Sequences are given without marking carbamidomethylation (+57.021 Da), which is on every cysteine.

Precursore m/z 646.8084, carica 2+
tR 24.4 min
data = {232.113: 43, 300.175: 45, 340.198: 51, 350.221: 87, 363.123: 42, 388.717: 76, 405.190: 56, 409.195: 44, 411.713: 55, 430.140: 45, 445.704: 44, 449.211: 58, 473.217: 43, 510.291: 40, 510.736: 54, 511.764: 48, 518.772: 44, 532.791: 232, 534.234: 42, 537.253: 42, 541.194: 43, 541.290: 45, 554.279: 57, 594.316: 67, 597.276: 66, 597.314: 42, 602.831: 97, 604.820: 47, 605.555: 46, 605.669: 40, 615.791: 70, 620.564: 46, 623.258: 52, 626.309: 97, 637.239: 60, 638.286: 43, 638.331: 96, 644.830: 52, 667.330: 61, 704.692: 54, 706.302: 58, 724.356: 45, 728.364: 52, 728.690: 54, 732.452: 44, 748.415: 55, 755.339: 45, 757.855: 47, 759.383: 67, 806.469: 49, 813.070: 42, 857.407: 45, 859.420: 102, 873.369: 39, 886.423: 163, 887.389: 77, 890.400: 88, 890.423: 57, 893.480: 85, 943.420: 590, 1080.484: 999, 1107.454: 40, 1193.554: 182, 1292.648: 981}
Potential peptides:
1) VLHGMEGYCVK - high
PTMs: only the fixed ones
Calculated monoisotopic mass: 1291.6053 Da
Matched intensity: 35%
Measured neutral mass: 1291.602 Da
Peak identities: b3+ at 350.221; y10++ at 597.276; y5+ at 626.309; precursor-NH3++ at 638.286; b6+ at 667.330; b7+ at 724.356; y6+ at 755.339; y8+ at 943.420; y9+ at 1080.484; y10+ at 1193.554

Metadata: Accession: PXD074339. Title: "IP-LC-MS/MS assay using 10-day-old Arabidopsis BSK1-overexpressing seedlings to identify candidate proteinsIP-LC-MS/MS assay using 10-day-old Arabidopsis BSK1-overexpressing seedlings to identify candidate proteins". The sample material stems from Arabidopsis thaliana. Protease for the digest: trypsin. Instrument used: timsTOF Pro. Fragmentation used: CID.